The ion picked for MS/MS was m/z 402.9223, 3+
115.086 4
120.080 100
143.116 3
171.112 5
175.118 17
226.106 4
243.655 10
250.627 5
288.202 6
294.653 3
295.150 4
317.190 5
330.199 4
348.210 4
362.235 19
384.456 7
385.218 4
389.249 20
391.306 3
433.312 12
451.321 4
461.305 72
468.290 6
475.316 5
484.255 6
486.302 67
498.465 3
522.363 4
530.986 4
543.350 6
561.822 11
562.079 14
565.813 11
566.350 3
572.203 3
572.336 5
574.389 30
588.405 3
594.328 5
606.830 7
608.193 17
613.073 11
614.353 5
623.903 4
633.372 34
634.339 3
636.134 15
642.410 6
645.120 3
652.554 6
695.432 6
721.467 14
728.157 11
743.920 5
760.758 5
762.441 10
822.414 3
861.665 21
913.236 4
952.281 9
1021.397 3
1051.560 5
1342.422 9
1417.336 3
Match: [TMTpro]-GVIFPTLR [very high, 99%]
Modified residues: a TMTpro tag on the N-terminus; Chemical formula: C51[13C]7H96N12[15N]2O13; Calculated monoisotopic mass: 1205.7457 Da; Precursor mass error: -0.5 ppm; Backbone bonds with an ion: 7 of 7; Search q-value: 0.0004; Precursor neutral mass: 1205.745 Da; Order not fixed by the main ion series: none
Matched peaks:
115.086 4 unassigned
120.080 100 Imm-F
143.116 3 unassigned
171.112 5 unassigned
175.118 17 y1
226.106 4 unassigned
243.655 10 y4^2+
250.627 5 unassigned
288.202 6 y2
294.653 3 unassigned
295.150 4 unassigned
317.190 5 y5^2+
330.199 4 unassigned
348.210 4 unassigned
362.235 19 b1
384.456 7 unassigned
385.218 4 unassigned
389.249 20 y3
391.306 3 unassigned
433.312 12 a2
451.321 4 unassigned
461.305 72 b2
468.290 6 y4-H2O
475.316 5 unassigned
484.255 6 unassigned
486.302 67 y4
498.465 3 unassigned
522.363 4 unassigned
530.986 4 unassigned
543.350 6 unassigned
561.822 11 unassigned
562.079 14 unassigned
565.813 11 unassigned
566.350 3 unassigned
572.203 3 unassigned
572.336 5 unassigned
574.389 30 b3
588.405 3 unassigned
594.328 5 unassigned
606.830 7 unassigned
608.193 17 unassigned
613.073 11 unassigned
614.353 5 unassigned
623.903 4 unassigned
633.372 34 y5
634.339 3 unassigned
636.134 15 unassigned
642.410 6 unassigned
645.120 3 unassigned
652.554 6 unassigned
695.432 6 unassigned
721.467 14 b4
728.157 11 unassigned
743.920 5 unassigned
760.758 5 unassigned
762.441 10 unassigned
822.414 3 unassigned
861.665 21 unassigned
913.236 4 unassigned
952.281 9 unassigned
1021.397 3 unassigned
1051.560 5 unassigned
1342.422 9 unassigned
1417.336 3 unassigned

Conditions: Organism(s): Homo sapiens. Sample details: run type: fraction series; material: spinal cord tissue; extract: high-pH reversed-phase peptide fraction; fraction: 28. The digest was prepared with trypsin. Tandem mass spectra were obtained on Orbitrap Astral by means of HCD fragmentation.